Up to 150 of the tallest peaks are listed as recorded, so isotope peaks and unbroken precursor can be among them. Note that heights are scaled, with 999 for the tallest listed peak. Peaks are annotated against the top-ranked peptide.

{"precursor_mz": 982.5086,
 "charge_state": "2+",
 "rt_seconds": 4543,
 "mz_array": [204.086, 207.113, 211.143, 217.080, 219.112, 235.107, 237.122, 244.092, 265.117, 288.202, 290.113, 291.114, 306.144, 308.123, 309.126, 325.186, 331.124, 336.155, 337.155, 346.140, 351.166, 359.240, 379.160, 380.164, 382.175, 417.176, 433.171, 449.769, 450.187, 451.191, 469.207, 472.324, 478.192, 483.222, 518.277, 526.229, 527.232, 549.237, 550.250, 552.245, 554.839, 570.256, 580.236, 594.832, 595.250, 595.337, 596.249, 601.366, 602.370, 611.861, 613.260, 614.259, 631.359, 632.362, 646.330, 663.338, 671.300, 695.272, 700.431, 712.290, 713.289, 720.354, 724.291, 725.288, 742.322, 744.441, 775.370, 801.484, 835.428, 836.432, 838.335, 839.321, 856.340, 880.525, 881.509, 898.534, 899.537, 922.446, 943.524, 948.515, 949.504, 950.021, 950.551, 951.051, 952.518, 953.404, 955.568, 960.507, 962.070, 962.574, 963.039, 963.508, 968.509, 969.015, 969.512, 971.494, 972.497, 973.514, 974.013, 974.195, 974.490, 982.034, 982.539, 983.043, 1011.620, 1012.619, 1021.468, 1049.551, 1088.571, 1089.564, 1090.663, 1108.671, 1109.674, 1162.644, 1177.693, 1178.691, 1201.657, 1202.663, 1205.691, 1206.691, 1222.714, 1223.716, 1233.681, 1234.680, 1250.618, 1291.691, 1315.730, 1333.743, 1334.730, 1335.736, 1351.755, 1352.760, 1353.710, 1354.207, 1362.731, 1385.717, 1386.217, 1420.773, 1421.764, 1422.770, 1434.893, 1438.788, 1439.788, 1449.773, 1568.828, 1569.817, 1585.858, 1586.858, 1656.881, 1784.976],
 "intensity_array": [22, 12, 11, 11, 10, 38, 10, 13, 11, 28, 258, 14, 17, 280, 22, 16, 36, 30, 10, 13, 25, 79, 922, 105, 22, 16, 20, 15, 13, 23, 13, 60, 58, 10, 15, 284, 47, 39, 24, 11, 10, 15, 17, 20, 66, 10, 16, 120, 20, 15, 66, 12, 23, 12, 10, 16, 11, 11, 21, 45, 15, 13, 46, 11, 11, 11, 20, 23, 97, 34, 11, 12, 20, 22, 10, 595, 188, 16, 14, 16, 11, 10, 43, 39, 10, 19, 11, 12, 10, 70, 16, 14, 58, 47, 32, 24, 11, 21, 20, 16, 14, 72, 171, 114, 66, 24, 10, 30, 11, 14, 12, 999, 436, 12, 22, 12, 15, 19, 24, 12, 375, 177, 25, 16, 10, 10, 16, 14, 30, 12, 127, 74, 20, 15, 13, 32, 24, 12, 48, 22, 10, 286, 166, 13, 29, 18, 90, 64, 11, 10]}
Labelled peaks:
288.202  y2 +IR
359.240  y3 +A
472.324  y4 +I
601.366  y5 +E
700.431  y6 +V
801.484  y7 +T
898.534  y8 +P
449.769  y8^2
1011.620  y9 +L
1108.671  y10 +P
554.839  y10^2
1222.714  y11 +N
611.861  y11^2
1351.755  y12 +E
1438.788  y13 +S
1585.858  y14 +F
1656.881  y15 +A
308.123  b2 +(carb)-TY
379.160  b3 +A
526.229  b4 +F
613.260  b5 +S
856.340  b7 +EN
953.404  b8 +P
880.525  y8-H2O
881.509  y8-NH3
1090.663  y10-H2O
1205.691  y11-NH3
1333.743  y12-H2O
1334.730  y12-NH3
1420.773  y13-H2O
1421.764  y13-NH3
1568.828  y14-NH3
290.113  b2-H2O
595.250  b5-H2O
724.291  b6-H2O
838.335  b7-H2O
839.321  b7-NH3
351.166  a3
207.113  int. YA-CO
211.143  int. PL
217.080  int. SE
219.112  int. AF
235.107  int. YA
244.092  int. EN
306.144  int. AFS
325.186  int. NPL
331.124  int. SEN
382.175  int. YAF
469.207  int. YAFS
478.192  int. FSEN
291.114  b2-H2O iso1
309.126  b2 iso1
380.164  b3 iso1
527.232  b4 iso1
596.249  b5-H2O iso1
602.370  y5 iso1
614.259  b5 iso1
725.288  b6-H2O iso1
899.537  y8 iso1
1012.619  y9 iso1
1109.674  y10 iso1
1206.691  y11-NH3 iso1
1223.716  y11 iso1
1335.736  y12-NH3 iso1
1352.760  y12 iso1
1422.770  y13-NH3 iso1
1439.788  y13 iso1
1586.858  y14 iso1
Leading candidate: (carb)-TYAFSENPLPTVEIAIR
Match confidence: 99%
PTMs: carbamylation on the N-terminus; Elemental formula: C89H138N22O28; Precursor mass error: -1.2 ppm; Bonds covered: 14 of 16; Order not shown by the fragments: T1-Y2, I16-R17

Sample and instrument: Species: Homo sapiens. Sample details: strain: BT-474; material: cultured breast cancer cells; extract: full proteome, hydrophilic strong anion exchange fractionation; fraction: 11. Protein cleavage by trypsin. Fragmentation | HCD.